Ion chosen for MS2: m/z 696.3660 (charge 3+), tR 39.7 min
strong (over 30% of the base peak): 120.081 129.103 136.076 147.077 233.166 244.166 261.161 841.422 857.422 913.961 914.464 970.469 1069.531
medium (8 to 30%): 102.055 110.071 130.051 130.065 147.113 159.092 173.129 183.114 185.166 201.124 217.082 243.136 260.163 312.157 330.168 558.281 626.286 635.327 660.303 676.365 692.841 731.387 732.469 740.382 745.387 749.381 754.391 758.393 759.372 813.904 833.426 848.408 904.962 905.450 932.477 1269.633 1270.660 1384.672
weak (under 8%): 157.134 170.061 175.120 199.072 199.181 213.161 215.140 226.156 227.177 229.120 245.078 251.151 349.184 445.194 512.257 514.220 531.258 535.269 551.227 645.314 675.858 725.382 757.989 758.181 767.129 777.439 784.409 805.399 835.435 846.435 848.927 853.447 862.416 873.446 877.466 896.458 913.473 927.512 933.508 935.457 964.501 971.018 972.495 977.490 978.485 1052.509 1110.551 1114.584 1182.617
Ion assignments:
m/z 233.166: a2
m/z 120.081: imm. F
m/z 914.464: y16^2 isotope
m/z 913.961: y16^2
m/z 857.422: y15^2
m/z 261.161: b2
m/z 1069.531: y9
m/z 970.469: y8
m/z 841.422: y7
m/z 136.076: imm. Y
m/z 749.381: y13^2
m/z 102.055: imm. E
m/z 813.904: y14^2
m/z 201.124: internal LS
m/z 635.327: y11^2
m/z 217.082: internal SE
m/z 626.286: y5
m/z 905.450: b8
m/z 848.408: y15-18^2
m/z 1384.672: y12
m/z 1269.633: y11
m/z 754.391: y6
m/z 185.166: internal IV-28
m/z 692.841: y12^2
m/z 330.168: internal LSE
m/z 183.114: internal LS-18
m/z 731.387: b13^2
m/z 904.962: b16-17^2
m/z 312.157: internal LSE-18
m/z 243.136: internal EL
m/z 173.129: internal LS-28
m/z 740.382: y13-18^2
m/z 215.140: internal EL-28
m/z 535.269: y9^2
m/z 1182.617: y10
m/z 229.120: internal LD
m/z 227.177: internal LL
m/z 349.184: y3
m/z 877.466: a8
m/z 213.161: internal IV
m/z 175.120: y1
m/z 445.194: internal SELD
m/z 199.181: internal LL-28
m/z 805.399: y14-17^2
m/z 1052.509: y9-17
m/z 199.072: internal SE-18
m/z 913.473: b16^2
Peptide: FLLSELDSIVESKNYSSR [99%]
Modifications: none
Chemical formula: C92H147N23O32
Cleavages seen: 15 of 17
Species: Methanococcus maripaludis
Precursor neutral mass: 2086.076 Da
Order not shown by the fragments: F1-L2, N14-Y15

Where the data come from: Species in the dataset: Nitratidesulfovibrio vulgaris str. Hildenborough and Methanococcus maripaludis S2. Conditions of this sample: treatment: monoculture; material: whole cells; medium: CCMA medium, anaerobic, 37 °C; time: stationary phase. The proteins underwent trypsin digestion. Instrument used: Orbitrap Exploris 480. Fragmentation used: HCD.